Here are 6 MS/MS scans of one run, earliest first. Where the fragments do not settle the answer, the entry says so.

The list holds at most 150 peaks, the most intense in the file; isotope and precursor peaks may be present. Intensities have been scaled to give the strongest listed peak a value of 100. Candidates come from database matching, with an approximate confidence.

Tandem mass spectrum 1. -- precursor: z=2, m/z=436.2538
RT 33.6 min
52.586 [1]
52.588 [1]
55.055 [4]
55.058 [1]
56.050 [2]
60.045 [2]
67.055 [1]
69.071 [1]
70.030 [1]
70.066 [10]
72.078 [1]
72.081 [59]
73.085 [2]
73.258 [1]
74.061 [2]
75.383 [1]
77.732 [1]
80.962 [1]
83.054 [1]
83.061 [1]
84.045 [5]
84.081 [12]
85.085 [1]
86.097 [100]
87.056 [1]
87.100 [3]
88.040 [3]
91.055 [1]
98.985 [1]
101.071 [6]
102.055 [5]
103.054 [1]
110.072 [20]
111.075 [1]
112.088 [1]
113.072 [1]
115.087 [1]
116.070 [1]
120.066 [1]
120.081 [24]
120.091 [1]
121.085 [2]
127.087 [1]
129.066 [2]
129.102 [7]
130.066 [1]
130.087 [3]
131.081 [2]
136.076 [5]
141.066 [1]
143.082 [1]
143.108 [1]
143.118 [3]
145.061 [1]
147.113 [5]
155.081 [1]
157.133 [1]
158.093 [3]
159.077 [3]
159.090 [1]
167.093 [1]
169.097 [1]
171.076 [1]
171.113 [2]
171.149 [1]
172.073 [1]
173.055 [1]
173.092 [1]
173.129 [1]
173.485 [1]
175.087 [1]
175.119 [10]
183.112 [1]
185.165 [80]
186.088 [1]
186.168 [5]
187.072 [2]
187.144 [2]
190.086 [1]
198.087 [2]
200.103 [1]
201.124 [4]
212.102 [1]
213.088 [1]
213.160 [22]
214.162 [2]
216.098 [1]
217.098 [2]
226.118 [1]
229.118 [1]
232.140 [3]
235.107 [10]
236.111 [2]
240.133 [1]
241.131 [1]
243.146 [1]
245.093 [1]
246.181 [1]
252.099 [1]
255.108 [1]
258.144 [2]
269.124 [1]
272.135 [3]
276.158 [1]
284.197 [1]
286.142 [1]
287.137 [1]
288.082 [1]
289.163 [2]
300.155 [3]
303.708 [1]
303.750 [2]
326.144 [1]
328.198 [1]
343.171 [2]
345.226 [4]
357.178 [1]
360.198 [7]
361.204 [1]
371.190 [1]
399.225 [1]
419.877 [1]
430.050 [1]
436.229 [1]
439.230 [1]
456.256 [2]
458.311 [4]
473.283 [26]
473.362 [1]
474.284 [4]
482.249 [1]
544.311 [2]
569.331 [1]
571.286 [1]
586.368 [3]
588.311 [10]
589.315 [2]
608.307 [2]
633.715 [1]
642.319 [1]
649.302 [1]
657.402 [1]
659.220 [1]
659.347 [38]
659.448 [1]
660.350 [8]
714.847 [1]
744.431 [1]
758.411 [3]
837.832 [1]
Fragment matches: [(86.097, "Imm-L/I"), (175.119, "y1"), (588.311, "y5"), (102.055, "Imm-E"), (84.045, "Imm-E-18"), (300.155, "int(GLE)"), (143.118, "a2"), (87.100, "Imm-L/I iso1"), (232.140, "y2"), (158.093, "y1-17"), (758.411, "y7"), (171.113, "b2"), (589.315, "y5 iso1"), (284.197, "b3"), (112.088, "Imm-R-17"), (286.142, "y5-17(2+)"), (87.056, "Imm-N"), (571.286, "y5-17"), (357.178, "int(ELN)")]
Assignment: IGLELNGR
Certainty: 0.35
Could also be: none found

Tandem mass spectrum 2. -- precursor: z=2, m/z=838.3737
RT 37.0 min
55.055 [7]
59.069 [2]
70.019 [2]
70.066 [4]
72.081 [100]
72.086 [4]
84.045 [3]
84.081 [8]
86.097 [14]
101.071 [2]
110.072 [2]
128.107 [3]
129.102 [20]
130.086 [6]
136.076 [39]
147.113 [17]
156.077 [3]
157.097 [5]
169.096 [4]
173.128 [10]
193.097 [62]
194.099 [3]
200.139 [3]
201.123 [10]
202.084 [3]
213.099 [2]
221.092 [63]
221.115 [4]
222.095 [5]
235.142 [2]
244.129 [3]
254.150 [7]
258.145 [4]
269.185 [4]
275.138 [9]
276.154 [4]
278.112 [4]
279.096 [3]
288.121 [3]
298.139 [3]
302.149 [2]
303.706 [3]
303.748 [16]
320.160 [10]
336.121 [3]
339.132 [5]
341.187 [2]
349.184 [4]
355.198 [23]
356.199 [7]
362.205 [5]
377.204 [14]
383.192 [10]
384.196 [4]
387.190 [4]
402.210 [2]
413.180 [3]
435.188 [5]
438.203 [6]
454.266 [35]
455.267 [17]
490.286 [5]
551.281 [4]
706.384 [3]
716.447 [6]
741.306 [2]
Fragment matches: -
Assignment: unknown

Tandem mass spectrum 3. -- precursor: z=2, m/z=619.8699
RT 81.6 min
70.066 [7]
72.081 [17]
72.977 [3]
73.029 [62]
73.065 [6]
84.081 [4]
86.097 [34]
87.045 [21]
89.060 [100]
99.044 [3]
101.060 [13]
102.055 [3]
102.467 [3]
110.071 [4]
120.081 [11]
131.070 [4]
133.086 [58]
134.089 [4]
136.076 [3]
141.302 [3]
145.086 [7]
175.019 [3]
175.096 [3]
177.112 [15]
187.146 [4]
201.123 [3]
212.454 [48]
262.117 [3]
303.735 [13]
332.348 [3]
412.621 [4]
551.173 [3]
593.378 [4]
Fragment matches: -
Assignment: no confident match

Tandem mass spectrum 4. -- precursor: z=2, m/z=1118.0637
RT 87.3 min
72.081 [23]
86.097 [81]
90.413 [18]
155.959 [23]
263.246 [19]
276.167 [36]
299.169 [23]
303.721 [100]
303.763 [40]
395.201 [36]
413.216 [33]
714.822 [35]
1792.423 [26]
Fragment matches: [(86.097, "Imm-L/I"), (276.167, "y2"), (395.201, "b4-18"), (413.216, "b4"), (299.169, "b3")]
Assignment: QGLNPDLEMAGILLTMFDTR
Certainty: 0.60
Could also be: none found

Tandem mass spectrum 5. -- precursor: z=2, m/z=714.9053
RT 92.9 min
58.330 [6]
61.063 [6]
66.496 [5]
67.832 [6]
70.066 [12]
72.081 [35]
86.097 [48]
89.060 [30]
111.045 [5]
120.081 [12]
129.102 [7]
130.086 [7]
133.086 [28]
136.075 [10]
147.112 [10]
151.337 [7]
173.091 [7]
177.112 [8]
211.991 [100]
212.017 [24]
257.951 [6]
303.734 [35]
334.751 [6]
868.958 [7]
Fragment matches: -
Assignment: unknown

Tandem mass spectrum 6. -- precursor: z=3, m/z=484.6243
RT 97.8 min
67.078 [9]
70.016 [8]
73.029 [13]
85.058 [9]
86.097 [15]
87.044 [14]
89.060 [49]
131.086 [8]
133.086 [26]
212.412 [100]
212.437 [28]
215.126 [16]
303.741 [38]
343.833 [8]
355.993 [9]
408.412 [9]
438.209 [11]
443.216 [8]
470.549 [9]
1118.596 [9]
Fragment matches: -
Assignment: unassigned

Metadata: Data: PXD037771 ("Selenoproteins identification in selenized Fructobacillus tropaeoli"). organism=Fructobacillus tropaeoli. Experimental condition: strain: CRL 2034; material: cell-free extract; medium: MRSf; time: 24 h growth; extract: size-exclusion chromatography selenium peak fraction, trypsin digest. Enzyme used for proteolysis: trypsin. Tandem mass spectra were obtained on Q Exactive HF by means of HCD fragmentation.